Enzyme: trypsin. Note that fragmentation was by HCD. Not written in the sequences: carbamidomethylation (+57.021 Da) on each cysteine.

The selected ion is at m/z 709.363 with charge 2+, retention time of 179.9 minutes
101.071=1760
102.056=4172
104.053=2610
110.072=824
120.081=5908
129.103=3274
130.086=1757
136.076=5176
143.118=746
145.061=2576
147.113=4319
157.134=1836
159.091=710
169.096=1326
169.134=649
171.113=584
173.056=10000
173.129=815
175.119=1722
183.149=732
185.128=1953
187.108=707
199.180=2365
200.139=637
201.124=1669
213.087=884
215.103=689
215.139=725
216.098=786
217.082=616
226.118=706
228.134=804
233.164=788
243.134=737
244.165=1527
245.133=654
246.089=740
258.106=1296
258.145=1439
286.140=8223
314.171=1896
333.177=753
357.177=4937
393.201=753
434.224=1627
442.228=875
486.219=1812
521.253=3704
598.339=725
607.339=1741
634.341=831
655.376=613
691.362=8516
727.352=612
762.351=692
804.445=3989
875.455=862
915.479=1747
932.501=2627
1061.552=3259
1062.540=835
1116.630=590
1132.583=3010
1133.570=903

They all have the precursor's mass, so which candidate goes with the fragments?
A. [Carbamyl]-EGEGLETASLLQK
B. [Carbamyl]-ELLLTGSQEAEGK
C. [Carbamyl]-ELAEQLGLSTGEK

Answer: C
A count of matched b and y ions gives 2 for A, 5 for B and 14 for C.

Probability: 99%
Assigned peaks: 101.071: Imm-Q, 102.056: Imm-E, 129.103: y1-18, 130.086: y1-17, 143.118: internal LG-28, 145.061: a1, 147.113: y1, 157.134: internal LA-28, 171.113: internal LG, 173.056: b1, 173.129: internal LS-28, 185.128: internal LA, 201.124: internal LS, 258.106: internal EQ, 258.145: a2, 286.140: b2, 314.171: internal LAE, 333.177: y3, 357.177: b3, 434.224: y4, 442.228: internal LAEQ, 486.219: b4, 521.253: y5, 634.341: y6, 691.362: y7, 804.445: y8, 915.479: y9-17, 932.501: y9, 1061.552: y10, 1132.583: y11